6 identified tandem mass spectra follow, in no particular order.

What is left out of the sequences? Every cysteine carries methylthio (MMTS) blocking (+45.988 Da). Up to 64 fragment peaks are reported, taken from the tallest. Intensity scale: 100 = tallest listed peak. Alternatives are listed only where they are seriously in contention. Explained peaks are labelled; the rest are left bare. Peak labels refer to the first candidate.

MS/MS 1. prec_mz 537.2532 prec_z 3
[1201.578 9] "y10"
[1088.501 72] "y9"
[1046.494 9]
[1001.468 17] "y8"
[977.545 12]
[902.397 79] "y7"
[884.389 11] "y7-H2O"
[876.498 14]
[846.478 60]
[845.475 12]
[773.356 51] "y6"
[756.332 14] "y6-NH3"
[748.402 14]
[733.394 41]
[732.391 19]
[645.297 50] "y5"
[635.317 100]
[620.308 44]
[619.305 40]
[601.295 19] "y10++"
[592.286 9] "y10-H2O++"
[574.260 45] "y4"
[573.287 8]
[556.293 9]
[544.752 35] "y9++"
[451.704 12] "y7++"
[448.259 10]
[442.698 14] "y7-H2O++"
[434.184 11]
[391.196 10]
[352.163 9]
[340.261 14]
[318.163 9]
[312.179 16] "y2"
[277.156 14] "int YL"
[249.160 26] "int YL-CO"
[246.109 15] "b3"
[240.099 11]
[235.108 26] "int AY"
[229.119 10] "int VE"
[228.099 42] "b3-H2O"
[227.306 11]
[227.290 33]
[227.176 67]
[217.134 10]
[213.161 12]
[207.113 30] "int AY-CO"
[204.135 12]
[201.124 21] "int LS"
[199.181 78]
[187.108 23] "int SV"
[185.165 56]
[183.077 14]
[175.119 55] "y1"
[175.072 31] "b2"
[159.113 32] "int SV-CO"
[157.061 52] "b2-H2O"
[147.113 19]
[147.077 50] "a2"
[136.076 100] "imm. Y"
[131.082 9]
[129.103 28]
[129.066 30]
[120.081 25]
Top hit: SSAYLSVEQACIHR (prob. 99%)
Calculated monoisotopic mass: 1608.7388 Da
Order not fixed by the main ion series: C11-I12

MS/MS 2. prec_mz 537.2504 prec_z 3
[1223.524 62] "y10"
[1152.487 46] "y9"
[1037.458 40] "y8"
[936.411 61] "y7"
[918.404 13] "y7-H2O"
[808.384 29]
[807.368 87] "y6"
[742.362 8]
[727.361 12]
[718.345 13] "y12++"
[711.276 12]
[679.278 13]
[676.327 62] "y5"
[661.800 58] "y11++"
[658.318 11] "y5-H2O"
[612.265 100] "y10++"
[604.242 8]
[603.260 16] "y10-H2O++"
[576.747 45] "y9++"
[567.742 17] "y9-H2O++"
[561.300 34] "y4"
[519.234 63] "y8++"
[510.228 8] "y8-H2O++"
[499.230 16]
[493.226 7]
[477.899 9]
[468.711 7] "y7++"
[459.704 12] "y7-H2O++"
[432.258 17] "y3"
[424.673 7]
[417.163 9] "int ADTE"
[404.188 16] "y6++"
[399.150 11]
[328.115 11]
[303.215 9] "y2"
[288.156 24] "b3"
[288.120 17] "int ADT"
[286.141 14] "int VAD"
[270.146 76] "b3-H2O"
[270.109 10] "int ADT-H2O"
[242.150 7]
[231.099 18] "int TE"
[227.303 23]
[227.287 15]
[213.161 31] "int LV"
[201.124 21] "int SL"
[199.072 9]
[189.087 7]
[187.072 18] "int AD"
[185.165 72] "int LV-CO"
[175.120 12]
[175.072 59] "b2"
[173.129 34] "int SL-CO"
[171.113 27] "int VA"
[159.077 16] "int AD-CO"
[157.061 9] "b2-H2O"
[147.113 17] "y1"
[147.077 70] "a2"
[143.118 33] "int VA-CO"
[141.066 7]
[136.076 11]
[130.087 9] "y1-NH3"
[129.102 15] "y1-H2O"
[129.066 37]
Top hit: SSLVADTEMDEERK (prob. 99%)
Calculated monoisotopic mass: 1608.7301 Da
Order not fixed by the main ion series: none

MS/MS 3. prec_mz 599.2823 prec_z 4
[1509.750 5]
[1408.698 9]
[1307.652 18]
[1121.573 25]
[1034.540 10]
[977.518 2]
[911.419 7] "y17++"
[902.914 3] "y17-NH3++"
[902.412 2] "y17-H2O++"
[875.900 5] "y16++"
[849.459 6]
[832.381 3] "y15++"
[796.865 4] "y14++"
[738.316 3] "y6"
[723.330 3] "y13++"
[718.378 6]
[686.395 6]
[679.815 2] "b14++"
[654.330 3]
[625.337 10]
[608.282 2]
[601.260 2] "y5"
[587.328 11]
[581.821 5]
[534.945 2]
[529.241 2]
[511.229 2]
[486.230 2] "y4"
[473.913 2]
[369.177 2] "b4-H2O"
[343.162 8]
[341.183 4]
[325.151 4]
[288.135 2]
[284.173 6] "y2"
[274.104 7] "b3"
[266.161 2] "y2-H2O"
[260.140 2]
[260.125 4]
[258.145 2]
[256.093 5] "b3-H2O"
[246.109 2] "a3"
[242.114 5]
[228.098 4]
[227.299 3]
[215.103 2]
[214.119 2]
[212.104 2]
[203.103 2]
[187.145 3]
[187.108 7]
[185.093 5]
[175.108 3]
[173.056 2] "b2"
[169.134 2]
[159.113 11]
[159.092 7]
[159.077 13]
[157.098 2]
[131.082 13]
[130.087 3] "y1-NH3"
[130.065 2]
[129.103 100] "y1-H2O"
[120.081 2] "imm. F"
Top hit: DGTISVASAFSGHQQAVHDSDHK (prob. 99%)
Calculated monoisotopic mass: 2393.0996 Da
From protein: Guanosine deaminase (GSDA, Q94BU8)
Location: 10-32
Order not fixed by the main ion series: D1-G2, I4-V6, S11-Q14, Q15-V17, S20-D21, H22-K23

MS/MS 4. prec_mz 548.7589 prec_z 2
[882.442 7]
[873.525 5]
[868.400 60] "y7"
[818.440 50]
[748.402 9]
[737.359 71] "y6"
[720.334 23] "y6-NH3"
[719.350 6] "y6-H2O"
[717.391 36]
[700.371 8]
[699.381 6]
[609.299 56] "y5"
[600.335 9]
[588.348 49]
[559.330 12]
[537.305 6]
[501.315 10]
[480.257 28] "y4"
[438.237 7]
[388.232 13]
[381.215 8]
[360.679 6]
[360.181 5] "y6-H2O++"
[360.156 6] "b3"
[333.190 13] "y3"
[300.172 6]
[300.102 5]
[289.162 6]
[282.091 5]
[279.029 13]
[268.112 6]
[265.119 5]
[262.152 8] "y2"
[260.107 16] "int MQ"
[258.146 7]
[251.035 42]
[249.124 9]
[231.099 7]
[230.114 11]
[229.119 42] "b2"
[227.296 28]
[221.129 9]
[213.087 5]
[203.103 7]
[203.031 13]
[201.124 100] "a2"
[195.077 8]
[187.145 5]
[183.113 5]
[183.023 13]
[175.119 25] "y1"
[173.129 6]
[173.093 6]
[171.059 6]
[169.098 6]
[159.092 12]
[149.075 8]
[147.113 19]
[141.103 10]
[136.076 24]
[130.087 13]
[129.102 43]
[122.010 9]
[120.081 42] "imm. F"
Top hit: DLMQEFASR (prob. 99%)
Calculated monoisotopic mass: 1095.5019 Da
Order not fixed by the main ion series: D1-L2

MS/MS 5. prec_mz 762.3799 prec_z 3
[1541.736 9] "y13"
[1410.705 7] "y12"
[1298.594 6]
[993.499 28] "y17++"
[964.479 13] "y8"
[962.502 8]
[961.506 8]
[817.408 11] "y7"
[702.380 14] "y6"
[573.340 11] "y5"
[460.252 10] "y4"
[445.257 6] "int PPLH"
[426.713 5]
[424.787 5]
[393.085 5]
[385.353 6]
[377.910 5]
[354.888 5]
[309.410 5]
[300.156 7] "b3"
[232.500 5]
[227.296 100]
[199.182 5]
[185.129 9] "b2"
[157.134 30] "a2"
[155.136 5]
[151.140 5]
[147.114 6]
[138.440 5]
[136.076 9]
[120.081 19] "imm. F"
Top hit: AIDPPLHMLGFEFDELSPTR (prob. 90%)
Calculated monoisotopic mass: 2284.1198 Da
Order not fixed by the main ion series: A1-I2, P4-H7, L9-E12, S17-R20

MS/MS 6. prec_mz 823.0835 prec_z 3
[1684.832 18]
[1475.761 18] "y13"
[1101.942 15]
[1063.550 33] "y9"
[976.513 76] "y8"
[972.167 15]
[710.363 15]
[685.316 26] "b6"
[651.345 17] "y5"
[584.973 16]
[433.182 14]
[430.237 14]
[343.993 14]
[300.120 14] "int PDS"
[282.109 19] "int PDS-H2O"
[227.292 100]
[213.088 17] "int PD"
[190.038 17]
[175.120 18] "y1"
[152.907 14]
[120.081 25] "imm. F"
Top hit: IVQDDNPPIPDSLSPDITDFLR (prob. 90%)
Calculated monoisotopic mass: 2466.2278 Da
Order not fixed by the main ion series: I1-N6, P7-I9, P10-L13, P15-I17, T18-L21

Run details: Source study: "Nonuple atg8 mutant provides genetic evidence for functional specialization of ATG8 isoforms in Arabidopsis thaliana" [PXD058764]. The biological source of the sample is Arabidopsis thaliana. Sample details: strain: Col-0; material: seedlings, 7-day-old; extract: streptavidin pull-down of biotinylated proteins, on-bead trypsin digest. The peptides come from proteins digested with trypsin. Run on Orbitrap Exploris 480, fragmented with HCD.